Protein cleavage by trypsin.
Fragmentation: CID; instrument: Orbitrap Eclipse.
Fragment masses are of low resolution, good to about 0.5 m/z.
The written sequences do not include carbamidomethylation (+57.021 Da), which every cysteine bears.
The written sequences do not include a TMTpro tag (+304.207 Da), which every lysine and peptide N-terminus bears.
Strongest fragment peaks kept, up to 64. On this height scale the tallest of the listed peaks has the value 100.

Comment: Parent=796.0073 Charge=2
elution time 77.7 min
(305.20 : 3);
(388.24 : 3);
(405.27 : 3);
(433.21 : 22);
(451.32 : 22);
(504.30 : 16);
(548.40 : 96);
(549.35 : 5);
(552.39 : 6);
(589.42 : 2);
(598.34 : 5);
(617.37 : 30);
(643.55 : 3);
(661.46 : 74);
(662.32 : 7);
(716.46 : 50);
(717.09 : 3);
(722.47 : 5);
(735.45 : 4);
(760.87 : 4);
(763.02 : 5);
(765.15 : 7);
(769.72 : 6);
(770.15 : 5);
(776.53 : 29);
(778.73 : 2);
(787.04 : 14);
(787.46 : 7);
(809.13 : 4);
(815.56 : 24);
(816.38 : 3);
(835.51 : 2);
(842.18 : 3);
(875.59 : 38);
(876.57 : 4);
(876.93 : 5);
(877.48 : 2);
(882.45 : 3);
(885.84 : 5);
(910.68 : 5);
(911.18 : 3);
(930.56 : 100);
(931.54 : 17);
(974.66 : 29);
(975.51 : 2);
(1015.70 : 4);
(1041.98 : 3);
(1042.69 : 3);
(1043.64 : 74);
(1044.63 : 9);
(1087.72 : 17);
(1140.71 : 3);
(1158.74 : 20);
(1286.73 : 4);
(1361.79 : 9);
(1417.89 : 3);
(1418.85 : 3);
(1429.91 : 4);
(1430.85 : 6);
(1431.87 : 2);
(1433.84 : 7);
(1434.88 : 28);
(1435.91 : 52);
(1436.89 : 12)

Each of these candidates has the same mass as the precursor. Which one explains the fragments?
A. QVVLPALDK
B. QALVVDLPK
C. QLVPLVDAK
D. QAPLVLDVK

B
Number of matched b and y ions: 4 for A, 16 for B, 4 for C and 9 for D.

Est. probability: 99%
Assigned peaks: b6 = 930.56; y2 = 548.40; y3 = 661.46; b7 = 1043.64; b4 = 716.46; y5 = 875.59; b3 = 617.37; y4 = 776.53; y6 = 974.66; b5 = 815.56; b1 = 433.21; y1 = 451.32; y8 = 1158.74; b6+i = 931.54; y7 = 1087.72; b2 = 504.30; parent-H2O^2 = 787.04; b7+i = 1044.63; y3+i = 662.32; y2+i = 549.35; y5+i = 876.57; a7 = 1015.70; b5+i = 816.38; a1 = 405.27; y6+i = 975.51; a3 = 589.42